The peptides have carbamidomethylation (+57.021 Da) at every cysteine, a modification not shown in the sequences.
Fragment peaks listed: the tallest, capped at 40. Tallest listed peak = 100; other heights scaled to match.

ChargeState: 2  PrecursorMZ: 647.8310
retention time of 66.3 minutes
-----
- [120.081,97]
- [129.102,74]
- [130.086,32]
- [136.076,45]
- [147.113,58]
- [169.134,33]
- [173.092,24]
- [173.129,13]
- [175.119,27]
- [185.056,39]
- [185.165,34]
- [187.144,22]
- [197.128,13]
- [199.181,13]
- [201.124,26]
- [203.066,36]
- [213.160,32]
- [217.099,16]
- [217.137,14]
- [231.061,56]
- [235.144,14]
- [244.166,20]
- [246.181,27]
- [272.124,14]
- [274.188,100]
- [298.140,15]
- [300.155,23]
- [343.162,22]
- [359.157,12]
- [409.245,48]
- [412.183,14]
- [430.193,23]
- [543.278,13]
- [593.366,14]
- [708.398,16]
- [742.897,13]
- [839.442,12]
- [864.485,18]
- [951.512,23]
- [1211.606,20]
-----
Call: DDLSGVDAIYVK
Conf.: 0.99
Theoretical neutral mass: 1293.6452 Da; Error: +1.7 ppm; Intensity explained: 45%; Backbone bonds with an ion: 8 of 11; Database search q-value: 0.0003; Protein: Conserved domain protein (TDE_1664, Q73M46); Position in protein: 263-274; Organism: Treponema denticola; Measured neutral mass: 1293.647 Da
Ions assigned: y1-H2O at 129.102, y1 at 147.113, b2 at 231.061, y3 at 409.245, imm. Y at 136.076, a2 at 203.066, y1-NH3 at 130.086, y2 at 246.181, y9 at 951.512, internal-DAI at 300.155, internal-GVDA at 343.162, y8 at 864.485, y6 at 708.398, internal-GVD at 272.124, y5 at 593.366, internal-SGVD at 359.157

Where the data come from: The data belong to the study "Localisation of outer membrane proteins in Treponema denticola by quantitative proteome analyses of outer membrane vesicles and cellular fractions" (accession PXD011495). Sampled organism(s): Treponema denticola ATCC 35405. Protease for the digest: trypsin. Instrument: Q Exactive; fragmentation: HCD.